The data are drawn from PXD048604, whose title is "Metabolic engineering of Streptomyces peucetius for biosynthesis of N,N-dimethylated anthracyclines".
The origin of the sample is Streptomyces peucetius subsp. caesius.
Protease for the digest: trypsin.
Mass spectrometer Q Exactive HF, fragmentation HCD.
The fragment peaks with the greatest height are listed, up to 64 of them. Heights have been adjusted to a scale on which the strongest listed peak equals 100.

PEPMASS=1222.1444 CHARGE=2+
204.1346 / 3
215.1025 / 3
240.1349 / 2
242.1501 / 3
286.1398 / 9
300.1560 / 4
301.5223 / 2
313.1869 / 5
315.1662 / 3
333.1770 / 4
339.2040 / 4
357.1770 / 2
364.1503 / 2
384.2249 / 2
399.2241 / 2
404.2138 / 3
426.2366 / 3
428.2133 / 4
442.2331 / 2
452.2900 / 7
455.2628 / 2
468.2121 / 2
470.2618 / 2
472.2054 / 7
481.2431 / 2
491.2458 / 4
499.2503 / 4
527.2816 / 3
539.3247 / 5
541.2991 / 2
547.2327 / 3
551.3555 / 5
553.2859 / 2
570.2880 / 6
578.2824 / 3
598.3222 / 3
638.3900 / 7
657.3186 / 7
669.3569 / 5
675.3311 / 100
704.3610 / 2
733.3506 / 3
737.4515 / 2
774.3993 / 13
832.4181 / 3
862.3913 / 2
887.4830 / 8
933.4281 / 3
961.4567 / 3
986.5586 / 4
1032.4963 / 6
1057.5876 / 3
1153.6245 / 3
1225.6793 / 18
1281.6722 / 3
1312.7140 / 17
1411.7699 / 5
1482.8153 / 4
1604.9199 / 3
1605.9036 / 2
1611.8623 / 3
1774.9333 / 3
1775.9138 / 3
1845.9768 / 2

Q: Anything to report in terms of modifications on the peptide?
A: No modification to report.

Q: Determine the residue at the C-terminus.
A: Lysine [K].

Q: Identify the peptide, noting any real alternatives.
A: VDALQAAYEAVSPAAVLVPSSAEGK, probability 99%

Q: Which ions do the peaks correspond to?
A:
- y2, 204.13
- y3, 333.18
- y4, 404.21
- y5, 491.25
- y6, 578.28
- y7, 675.33
- y8, 774.40
- y9, 887.48
- y10, 986.56
- y11, 1057.59
- y13, 1225.68
- y14, 1312.71
- y15, 1411.77
- y16, 1482.82
- y17, 1611.86
- y18, 1774.93
- b2, 215.10
- b3, 286.14
- b4, 399.22
- b5, 527.28
- b6, 598.32
- b7, 669.36
- b8, 832.42
- b9, 961.46
- b10, 1032.50
- y3-H2O, 315.17
- y7-H2O, 657.32
- PAA internal, 240.13
- LQ internal, 242.15
- DAL internal, 300.16
- ALQ internal, 313.19
- PAAV internal, 339.20
- AYE internal, 364.15
- ALQA internal, 384.22
- DALQ internal, 428.21
- PAAVL internal, 452.29
- PSSAE internal, 472.21
- PAAVLV internal, 551.36

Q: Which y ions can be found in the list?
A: y2, y3, y4, y5, y6, y7, y8, y9, y10, y11, y13, y14, y15, y16, y17 and y18.

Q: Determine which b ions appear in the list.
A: b2, b3, b4, b5, b6, b7, b8, b9 and b10.

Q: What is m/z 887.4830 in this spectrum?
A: The ion y9 accounts for m/z 887.4830: the last 9 residues (LVPSSAEGK), charge 1+.